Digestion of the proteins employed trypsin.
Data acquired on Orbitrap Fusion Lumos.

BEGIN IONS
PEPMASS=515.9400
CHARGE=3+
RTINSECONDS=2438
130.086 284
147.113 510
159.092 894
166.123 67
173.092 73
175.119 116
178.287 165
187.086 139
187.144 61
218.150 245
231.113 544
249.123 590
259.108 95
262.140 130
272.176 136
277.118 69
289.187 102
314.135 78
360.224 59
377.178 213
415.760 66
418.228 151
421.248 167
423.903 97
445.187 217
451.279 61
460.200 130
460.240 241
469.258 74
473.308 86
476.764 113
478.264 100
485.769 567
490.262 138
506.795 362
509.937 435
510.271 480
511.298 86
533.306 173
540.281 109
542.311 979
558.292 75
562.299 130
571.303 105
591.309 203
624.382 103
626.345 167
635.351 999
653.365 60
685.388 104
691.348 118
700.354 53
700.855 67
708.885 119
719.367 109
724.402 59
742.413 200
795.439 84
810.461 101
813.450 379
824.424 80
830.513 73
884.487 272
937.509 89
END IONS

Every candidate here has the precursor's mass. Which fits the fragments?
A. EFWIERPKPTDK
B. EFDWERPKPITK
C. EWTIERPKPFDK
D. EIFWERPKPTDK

A, peptide EFWIERPKPTDK. Matched fragment ions of the b and y series: 11 for A, 5 for B, 4 for C and 8 for D.

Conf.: high, 99%
Peak annotations: 130.09 y1-NH3; 147.11 y1; 159.09 Imm-W; 173.09 y3-H2O^2; 249.12 a2; 259.11 b2-H2O; 262.14 y2; 277.12 b2; 314.14 int PTD; 421.25 y7^2; 423.90 y10^3; 445.19 b3-H2O; 460.24 y4; 476.76 y8-H2O^2; 485.77 y8^2; 509.94 prec-H2O^3; 510.27 prec-H2O^3 isotope; 511.30 int ERPK; 533.31 y9-H2O^2; 542.31 y9^2; 571.30 y5-NH3; 626.35 y10-H2O^2; 635.35 y10^2; 685.39 y6; 691.35 b11-H2O^2; 700.35 b11^2; 700.86 b11^2 isotope; 708.89 y11^2